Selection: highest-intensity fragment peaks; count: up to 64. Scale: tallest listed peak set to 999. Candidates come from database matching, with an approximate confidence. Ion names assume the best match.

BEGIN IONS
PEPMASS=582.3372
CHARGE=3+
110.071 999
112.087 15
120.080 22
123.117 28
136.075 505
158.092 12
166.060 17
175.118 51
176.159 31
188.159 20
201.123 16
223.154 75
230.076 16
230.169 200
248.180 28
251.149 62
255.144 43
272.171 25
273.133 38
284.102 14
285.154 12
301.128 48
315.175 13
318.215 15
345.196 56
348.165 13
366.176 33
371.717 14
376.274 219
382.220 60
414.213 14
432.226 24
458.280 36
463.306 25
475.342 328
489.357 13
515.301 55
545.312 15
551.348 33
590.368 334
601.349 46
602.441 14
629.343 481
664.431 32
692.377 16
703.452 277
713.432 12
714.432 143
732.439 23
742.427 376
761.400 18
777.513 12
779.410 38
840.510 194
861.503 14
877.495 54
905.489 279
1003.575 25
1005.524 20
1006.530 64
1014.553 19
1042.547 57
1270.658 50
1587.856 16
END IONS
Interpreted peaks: 376.274 is y1 +K[TMT6plex], 475.342 is y2 +V, 590.368 is y3 +D, 703.452 is y4 +L, 840.510 is y5 +H, 1003.575 is y6 +Y, 345.196 is b1 +[TMT6plex]-D, 458.280 is b2 +L, 515.301 is b3 +G, 629.343 is b4 +N, 742.427 is b5 +I, 905.489 is b6 +Y, 1042.547 is b7 +H, 1270.658 is b9 +LD, 601.349 is a4, 714.432 is a5, 877.495 is a6, 1014.553 is a7, 223.154 is int HL-CO, 251.149 is int HL, 273.133 is int YH-CO, 285.154 is int LGN, 301.128 is int YH, 366.176 is int HLD, 414.213 is int IYH, 110.071 is imm. H, 136.075 is imm. Y, 230.169 is whole tag
Assignment: [TMT6plex]-DLGNIYHLDVK[TMT6plex]
P(correct): 99%
Mods: a TMT 6/10/11-plex tag on the N-terminus and a TMT 6/10/11-plex tag on K11; Chemical formula: C74[13C]8H131N17[15N]2O22; Calculated monoisotopic mass: 1743.9925 Da; Error: -1.6 ppm; Share of listed intensity explained: 86%; Cleavages seen: 10 of 10; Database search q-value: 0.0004; Organism: Nematostella vectensis

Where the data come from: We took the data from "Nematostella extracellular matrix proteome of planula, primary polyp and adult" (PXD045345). The sample material stems from Nematostella vectensis. Sample conditions: material: decellularized mesoglea (extracellular matrix). Digestion: trypsin. The instrument in this experiment was Q Exactive.